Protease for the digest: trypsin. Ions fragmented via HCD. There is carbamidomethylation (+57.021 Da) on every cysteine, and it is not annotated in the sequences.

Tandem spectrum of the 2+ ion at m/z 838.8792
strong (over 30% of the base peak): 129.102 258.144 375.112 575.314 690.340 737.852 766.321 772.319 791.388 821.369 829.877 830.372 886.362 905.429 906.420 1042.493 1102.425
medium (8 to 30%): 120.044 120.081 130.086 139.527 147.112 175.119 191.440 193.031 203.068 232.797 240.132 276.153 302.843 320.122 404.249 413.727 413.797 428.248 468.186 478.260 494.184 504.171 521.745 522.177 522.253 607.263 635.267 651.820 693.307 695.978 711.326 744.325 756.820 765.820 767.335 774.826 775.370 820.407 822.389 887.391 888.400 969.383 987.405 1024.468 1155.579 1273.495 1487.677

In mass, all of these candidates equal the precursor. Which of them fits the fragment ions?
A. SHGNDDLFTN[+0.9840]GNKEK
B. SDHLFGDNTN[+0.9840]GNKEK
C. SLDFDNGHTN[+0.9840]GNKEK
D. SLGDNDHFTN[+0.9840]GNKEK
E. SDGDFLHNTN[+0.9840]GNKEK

E, which is SDGDFLHNTN[+0.9840]GNKEK.

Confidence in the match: highly likely, 95%
Explained peaks: 120.081 (imm. F), 129.102 (y(1)-18), 130.086 (y(1)-17), 147.112 (y(1)), 203.068 (b(2)), 258.144 (y(2)-18), 276.153 (y(2)), 320.122 (internal GDF), 375.112 (b(4)), 404.249 (y(3)), 494.184 (a(5)), 504.171 (b(5)-18), 521.745 (y(9)^2), 522.177 (b(5)), 575.314 (y(5)), 635.267 (b(6)), 651.820 (y(11)^2), 690.340 (y(6)), 737.852 (y(13)^2), 744.325 (a(7)), 756.820 (b(14)-18^2), 765.820 (b(14)^2), 766.321 (b(14)^2 13C), 772.319 (b(7)), 791.388 (y(7)), 829.877 (prec-18^2), 830.372 (prec-17^2), 886.362 (b(8)), 888.400 (y(8)-17), 905.429 (y(8)), 969.383 (b(9)-18), 987.405 (b(9)), 1024.468 (y(9)-18), 1042.493 (y(9)), 1102.425 (b(10)), 1155.579 (y(10)), 1273.495 (b(12))